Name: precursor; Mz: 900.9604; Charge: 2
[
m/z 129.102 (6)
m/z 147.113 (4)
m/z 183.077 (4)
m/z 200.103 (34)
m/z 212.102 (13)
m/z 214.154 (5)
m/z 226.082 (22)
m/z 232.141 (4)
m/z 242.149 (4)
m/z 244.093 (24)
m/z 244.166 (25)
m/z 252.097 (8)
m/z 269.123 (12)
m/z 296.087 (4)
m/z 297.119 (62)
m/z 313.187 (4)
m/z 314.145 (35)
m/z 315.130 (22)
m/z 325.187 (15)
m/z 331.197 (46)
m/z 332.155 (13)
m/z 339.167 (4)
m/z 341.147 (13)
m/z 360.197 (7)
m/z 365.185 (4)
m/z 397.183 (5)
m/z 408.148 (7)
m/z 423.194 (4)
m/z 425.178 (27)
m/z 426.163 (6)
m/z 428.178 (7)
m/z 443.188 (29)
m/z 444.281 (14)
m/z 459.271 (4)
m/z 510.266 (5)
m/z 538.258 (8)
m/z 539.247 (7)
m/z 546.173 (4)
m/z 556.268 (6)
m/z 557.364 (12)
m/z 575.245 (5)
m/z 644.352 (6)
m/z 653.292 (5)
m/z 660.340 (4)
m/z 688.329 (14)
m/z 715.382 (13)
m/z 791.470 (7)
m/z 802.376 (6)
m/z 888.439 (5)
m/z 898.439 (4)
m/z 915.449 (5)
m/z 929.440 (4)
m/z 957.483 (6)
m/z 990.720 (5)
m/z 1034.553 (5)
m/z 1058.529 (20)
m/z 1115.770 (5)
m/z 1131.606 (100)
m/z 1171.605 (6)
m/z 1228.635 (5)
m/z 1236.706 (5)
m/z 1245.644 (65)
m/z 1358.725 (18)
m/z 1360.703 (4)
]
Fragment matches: y1-H2O at 129.10 | y1 at 147.11 | internal AQ at 200.10 | internal NP at 212.10 | internal QI-CO at 214.15 | b2-H2O at 226.08 | internal QI at 242.15 | b2 at 244.09 | y2 at 244.17 | b3-H2O at 297.12 | y3-H2O at 313.19 | internal NAQ at 314.15 | b3 at 315.13 | internal INP at 325.19 | y3 at 331.20 | internal PNE at 341.15 | b4-H2O at 425.18 | b4-NH3 at 426.16 | internal PNES at 428.18 | b4 at 443.19 | y4 at 444.28 | b5-H2O at 538.26 | b5-NH3 at 539.25 | b5 at 556.27 | y5 at 557.36 | internal PNESF at 575.25 | b6-NH3 at 653.29 | internal PNESFI at 688.33 | y7 at 791.47 | y9 at 1034.55 | y10 at 1131.61 | y11 at 1245.64 | y12 at 1358.73
Proposed peptides:
1. ENAQINPNESFIISPK (confidence 99%)
Mass error: +0.5 ppm
Backbone bonds with an ion: 12 of 15
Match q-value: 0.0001
Observed mass: 1799.906 Da

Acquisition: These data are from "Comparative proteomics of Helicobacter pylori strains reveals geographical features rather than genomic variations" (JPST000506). Conditions of this sample: organism: Helicobacter pylori. The sample was digested using trypsin.